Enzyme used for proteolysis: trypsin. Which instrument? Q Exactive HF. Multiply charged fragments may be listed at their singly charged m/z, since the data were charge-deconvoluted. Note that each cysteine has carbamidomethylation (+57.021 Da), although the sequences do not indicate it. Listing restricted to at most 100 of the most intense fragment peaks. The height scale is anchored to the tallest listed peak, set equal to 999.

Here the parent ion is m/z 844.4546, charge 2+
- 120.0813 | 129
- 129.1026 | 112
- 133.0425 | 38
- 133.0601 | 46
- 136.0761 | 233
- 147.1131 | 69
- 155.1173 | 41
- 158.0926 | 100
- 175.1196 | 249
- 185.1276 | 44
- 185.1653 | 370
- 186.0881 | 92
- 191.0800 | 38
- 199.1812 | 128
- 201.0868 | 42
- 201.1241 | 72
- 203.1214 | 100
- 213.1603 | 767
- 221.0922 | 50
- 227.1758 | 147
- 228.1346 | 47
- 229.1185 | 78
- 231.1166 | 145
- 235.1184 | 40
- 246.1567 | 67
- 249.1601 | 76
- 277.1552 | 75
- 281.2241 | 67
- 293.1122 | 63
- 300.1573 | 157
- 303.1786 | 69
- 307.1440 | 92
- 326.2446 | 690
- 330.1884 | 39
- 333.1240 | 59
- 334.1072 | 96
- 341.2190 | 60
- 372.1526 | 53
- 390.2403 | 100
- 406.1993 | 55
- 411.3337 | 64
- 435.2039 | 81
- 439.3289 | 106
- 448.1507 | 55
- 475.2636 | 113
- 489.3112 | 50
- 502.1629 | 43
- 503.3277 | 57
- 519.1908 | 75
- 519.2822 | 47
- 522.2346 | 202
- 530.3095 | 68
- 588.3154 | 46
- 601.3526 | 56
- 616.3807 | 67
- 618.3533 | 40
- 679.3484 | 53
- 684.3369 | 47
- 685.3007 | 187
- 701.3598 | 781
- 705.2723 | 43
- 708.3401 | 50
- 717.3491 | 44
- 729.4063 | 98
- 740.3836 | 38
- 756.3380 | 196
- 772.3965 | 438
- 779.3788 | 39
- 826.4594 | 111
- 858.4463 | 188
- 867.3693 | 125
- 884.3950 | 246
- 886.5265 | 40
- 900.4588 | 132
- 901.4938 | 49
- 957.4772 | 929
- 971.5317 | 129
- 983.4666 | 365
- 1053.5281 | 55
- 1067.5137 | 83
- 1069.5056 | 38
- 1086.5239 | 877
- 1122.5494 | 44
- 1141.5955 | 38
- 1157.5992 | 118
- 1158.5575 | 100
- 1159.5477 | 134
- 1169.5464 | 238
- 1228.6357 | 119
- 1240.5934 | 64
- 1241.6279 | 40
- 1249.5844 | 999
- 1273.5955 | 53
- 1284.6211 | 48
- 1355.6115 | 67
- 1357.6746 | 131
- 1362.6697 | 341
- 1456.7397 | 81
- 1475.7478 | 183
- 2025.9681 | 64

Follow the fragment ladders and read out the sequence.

The precursor at m/z 844.4546, charge 2+, has a neutral mass of 1686.895 Da.

y ladder as read from the C-terminus, with water plus a proton (19.018) as the base:
y1 175.1196: +156.1018 = R
y2 246.1567: +71.0371 = A
y4 475.2636: +229.1069 = a gap (could be Q + T, in either order)
y6 701.3598: +226.0962 = a gap (could be E + P, in either order)
y7 772.3965: +71.0367 = A
y8 900.4588: +128.0623 = Q
y9 957.4772: +57.0184 = G
y10 1086.5239: +129.0467 = E
y11 1249.5844: +163.0605 = Y
y12 1362.6697: +113.0853 = L/I
y13 1475.7478: +113.0781 = L/I
Last y -> MH+ (whole peptide): 212.15 = a gap (could be L/I + V, in either order)

b-ion ladder, read starting at the N-terminus, from a single proton (1.007):
b2 213.1603: +212.1530 = a gap (could be L/I + V, in either order)
b3 326.2446: +113.0843 = L/I
b4 439.3289: +113.0843 = L/I

These singly charged ions give only part of the sequence: {212.1530}LLYEGQA{226.0962}{229.1069}AR. L is written for L/I.

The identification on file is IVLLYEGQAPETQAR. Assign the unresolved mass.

212.1530 Da is IV, whose residues add up to 212.152.
226.0962 Da is PE, whose residues add up to 226.095.
229.1069 Da is TQ, whose residues add up to 229.106.
Whole peptide: calculated 1686.894 Da, measured 1686.895.

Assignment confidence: very high, 99%
Labelled peaks: immonium Y 136.0761 | y1-NH3+ 158.0926 | y1+ 175.1196 | a2+ 185.1653 | GQ internal 186.0881 | LL-CO internal 199.1812 | b2+ 213.1603 | LL internal 227.1758 | y2+ 246.1567 | LY-CO internal 249.1601 | LY internal 277.1552 | YE internal 293.1122 | b3+ 326.2446 | LLY internal 390.2403 | LYE internal 406.1993 | a4+ 411.3337 | b4+ 439.3289 | y4+ 475.2636 | VLLY internal 489.3112 | LLYE internal 519.2822 | y6-NH3+ 684.3369 | y6+ 701.3598 | y7+ 772.3965 | y8+ 900.4588 | y9+ 957.4772 | y10+ 1086.5239 | y11+ 1249.5844 | y12+ 1362.6697 | y13+ 1475.7478